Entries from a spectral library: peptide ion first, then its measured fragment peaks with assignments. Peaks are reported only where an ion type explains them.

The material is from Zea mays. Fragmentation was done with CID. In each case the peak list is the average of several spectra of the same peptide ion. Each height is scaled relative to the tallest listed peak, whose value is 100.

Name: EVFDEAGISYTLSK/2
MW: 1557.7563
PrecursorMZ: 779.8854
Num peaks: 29
234.142 7 y(2)
347.227 10 y(3)
376.179 13 b(3)
392.142 16 int FDE
448.268 12 y(4)
463.173 7 int FDEA
473.194 16 b(4)-H2O
491.206 8 b(4)
592.289 28 y(11) 2+
602.238 19 b(5)-H2O
611.331 27 y(5)
620.252 15 b(5)
663.282 12 a(6)
664.297 6 a(6) M+1
665.820 29 y(12) 2+
673.276 5 b(6)-H2O
691.279 13 b(6)
698.361 75 y(6)
730.292 18 b(7)-H2O
731.285 6 b(7)-H2O M+1
748.305 22 b(7)
811.442 24 y(7)
861.385 8 b(8)
868.464 100 y(8)
939.500 46 y(9)
1068.541 15 y(10)
1183.578 24 y(11)
1184.562 10 y(11) M+1
1330.620 17 y(12)
Probability: 0.99

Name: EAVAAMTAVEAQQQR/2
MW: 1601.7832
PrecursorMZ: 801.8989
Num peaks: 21
371.190 27 b(4)
414.231 21 a(5)
424.207 17 b(5)-H2O
431.224 17 y(3)
442.221 36 b(5)
559.287 31 y(4)
573.260 39 b(6)
630.321 60 y(5)
656.295 34 b(7)-H2O
727.334 31 b(8)-H2O
745.339 22 b(8)
759.365 77 y(6)
792.881 17 precursor-H2O 2+
793.371 17 precursor-NH3 2+
858.430 75 y(7)
929.466 83 y(8)
973.461 15 b(10)
1030.518 100 y(9)
1161.550 48 y(10)
1232.594 28 y(11)
1303.627 19 y(12)
Probability: 0.99

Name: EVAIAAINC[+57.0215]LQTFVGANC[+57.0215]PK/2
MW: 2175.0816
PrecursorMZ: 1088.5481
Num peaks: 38
244.160 20 y(2)
282.138 15 b(3)-H2O
284.189 21 int VAI
300.152 36 b(3)
327.194 13 int AIAA
395.222 35 b(4)-H2O
404.193 23 y(3)
413.230 26 b(4)
484.270 56 b(5)
518.228 34 y(4)
527.311 17 a(6)
537.293 23 b(6)-H2O
555.307 100 b(6)
640.400 23 a(7)
646.286 81 y(6)
668.389 74 b(7)
745.359 38 y(7)
782.427 27 b(8)
846.901 17 y(15) 2+
882.411 24 y(16) 2+
882.926 24 y(16) 2+ M+1
892.421 38 y(8)
893.437 25 y(8) M+1
938.957 33 y(17) 2+
942.469 28 b(9)
993.471 65 y(9)
1027.540 14 a(10)
1055.543 11 b(10)
1056.541 14 b(10) M+1
1103.519 12 y(10)-H2O
1121.526 32 y(10)
1122.544 24 y(10) M+1
1166.584 6 b(11)-NH3
1183.607 14 b(11)
1234.607 10 y(11)
1394.640 25 y(12)
1414.681 13 b(13)-NH3
1508.674 16 y(13)
Probability: 0.99